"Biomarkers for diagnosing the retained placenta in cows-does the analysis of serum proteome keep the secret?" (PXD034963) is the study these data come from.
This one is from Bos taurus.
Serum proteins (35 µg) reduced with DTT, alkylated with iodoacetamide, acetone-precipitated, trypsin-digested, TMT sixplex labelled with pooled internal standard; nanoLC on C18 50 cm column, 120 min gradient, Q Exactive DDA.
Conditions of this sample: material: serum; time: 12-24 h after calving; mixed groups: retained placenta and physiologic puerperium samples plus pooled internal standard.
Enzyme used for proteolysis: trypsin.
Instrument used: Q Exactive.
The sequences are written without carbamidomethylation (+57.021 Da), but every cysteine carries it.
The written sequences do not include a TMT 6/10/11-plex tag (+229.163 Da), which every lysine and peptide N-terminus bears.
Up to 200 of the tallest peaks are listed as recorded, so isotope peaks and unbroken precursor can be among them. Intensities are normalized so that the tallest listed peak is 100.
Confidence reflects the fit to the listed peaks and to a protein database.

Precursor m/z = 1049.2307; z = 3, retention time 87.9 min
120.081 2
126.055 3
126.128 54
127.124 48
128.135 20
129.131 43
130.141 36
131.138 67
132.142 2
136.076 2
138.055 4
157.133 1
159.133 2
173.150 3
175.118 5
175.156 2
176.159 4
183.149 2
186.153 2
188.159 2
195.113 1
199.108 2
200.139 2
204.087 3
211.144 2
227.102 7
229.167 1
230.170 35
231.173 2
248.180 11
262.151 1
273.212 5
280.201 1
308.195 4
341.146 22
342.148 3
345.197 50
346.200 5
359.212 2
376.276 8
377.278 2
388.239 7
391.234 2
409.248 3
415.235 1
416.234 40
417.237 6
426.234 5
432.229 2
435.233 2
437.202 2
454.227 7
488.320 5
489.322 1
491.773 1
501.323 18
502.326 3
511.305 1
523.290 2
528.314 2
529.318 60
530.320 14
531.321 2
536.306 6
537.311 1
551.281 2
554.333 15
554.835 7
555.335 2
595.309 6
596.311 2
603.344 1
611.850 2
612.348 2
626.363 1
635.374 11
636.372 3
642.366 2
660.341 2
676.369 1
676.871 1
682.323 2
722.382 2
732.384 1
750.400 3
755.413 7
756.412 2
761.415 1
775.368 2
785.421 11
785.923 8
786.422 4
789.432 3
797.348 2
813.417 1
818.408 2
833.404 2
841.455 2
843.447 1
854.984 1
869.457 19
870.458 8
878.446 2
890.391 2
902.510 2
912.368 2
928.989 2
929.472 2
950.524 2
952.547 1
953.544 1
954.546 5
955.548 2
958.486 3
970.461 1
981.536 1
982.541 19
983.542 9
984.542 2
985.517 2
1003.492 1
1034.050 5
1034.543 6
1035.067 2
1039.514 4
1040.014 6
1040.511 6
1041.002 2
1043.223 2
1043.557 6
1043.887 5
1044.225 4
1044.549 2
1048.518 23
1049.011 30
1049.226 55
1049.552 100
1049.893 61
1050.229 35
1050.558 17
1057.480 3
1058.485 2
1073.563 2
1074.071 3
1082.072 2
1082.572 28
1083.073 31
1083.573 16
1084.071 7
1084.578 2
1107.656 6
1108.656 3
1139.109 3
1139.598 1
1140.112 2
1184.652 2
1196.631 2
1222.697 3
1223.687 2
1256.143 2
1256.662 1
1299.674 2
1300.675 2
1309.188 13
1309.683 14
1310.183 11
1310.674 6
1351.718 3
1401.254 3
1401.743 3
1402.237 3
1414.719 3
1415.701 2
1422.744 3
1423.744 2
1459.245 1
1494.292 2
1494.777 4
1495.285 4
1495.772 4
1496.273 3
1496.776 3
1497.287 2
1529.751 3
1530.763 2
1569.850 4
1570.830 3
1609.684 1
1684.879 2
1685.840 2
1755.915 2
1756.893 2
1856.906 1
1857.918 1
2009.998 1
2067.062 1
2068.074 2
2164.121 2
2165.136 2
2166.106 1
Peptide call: DAIPENLPPLTADFAEDKDVCK - high
PTMs: only the fixed ones; Chemical formula: C131[13C]12H228N29[15N]3O44S; Precursor error: +2.6 ppm; Matched intensity: 81%; Protein's organism: Bos taurus; Measured neutral mass: 3144.670 Da; Order not fixed by the main ion series: none
What each peak is:
* 120.081 = imm F
* 126.128 = tag reporter
* 127.124 = tag reporter
* 128.135 = tag reporter
* 129.131 = tag reporter
* 130.141 = tag reporter
* 131.138 = tag reporter
* 132.142 = tag reporter iso1
* 183.149 = internal IP-CO
* 195.113 = internal PP
* 199.108 = internal PE-CO
* 211.144 = internal IP
* 227.102 = internal PE
* 230.170 = cleaved tag
* 231.173 = cleaved tag iso1
* 308.195 = internal LPP
* 341.146 = internal PEN
* 342.148 = internal PEN iso1
* 345.197 = b1+
* 346.200 = b1+ iso1
* 376.276 = y1+
* 377.278 = y1+ iso1
* 388.239 = a2+
* 409.248 = internal PPLT
* 416.234 = b2+
* 417.237 = b2+ iso1
* 454.227 = internal IPEN
* 501.323 = a3+
* 502.326 = a3+ iso1
* 511.305 = b3-H2O+
* 529.318 = b3+
* 530.320 = b3+ iso1
* 531.321 = b3+ iso2
* 536.306 = y2+
* 537.311 = y2+ iso1
* 551.281 = internal PENLP
* 554.333 = y5++
* 554.835 = y5++ iso1
* 555.335 = y5++ iso2
* 595.309 = internal PPLTAD
* 596.311 = internal PPLTAD iso1
* 603.344 = y6-NH3++
* 611.850 = y6++
* 612.348 = y6++ iso1
* 626.363 = b4+
* 635.374 = y3+
* 636.372 = y3+ iso1
* 676.369 = y7++
* 676.871 = y7++ iso1
* 732.384 = y4-H2O+
* 750.400 = y4+
* 755.413 = b5+
* 756.412 = b5+ iso1
* 785.421 = y9++
* 785.923 = y9++ iso1
* 786.422 = y9++ iso2
* 869.457 = b6+
* 870.458 = b6+ iso1
* 878.446 = y11++
* 928.989 = y12++
* 954.546 = a7+
* 955.548 = a7+ iso1
* 982.541 = b7+
* 983.542 = b7+ iso1
* 984.542 = b7+ iso2
* 985.517 = y13++
* 1034.050 = y14++
* 1034.543 = y14++ iso1
* 1043.223 = prec-H2O+++
* 1043.557 = prec-NH3+++
* 1043.887 = prec-NH3+++ iso1
* 1044.225 = prec-NH3+++ iso2
* 1049.226 = prec+++
* 1049.552 = prec+++ iso1
* 1049.893 = prec+++ iso2
* 1050.229 = prec+++ iso3
* 1073.563 = y15-H2O++
* 1074.071 = y15-NH3++
* 1082.572 = y15++
* 1083.073 = y15++ iso1
* 1083.573 = y15++ iso2
* 1084.071 = y15++ iso3
* 1107.656 = y5+
* 1108.656 = y5+ iso1
* 1139.109 = y16++
* 1222.697 = y6+
* 1256.143 = b19++
* 1300.675 = y19-NH3++
* 1309.188 = y19++
* 1309.683 = y19++ iso1
* 1310.183 = y19++ iso2
* 1310.674 = y19++ iso3
* 1351.718 = y7+
* 1401.254 = y21++
* 1422.744 = y8+
* 1423.744 = y8+ iso1
* 1569.850 = y9+
* 1684.879 = y10+
* 1755.915 = y11+
* 2067.062 = y14+
* 2068.074 = y14+ iso1
* 2164.121 = y15+
* 2165.136 = y15+ iso1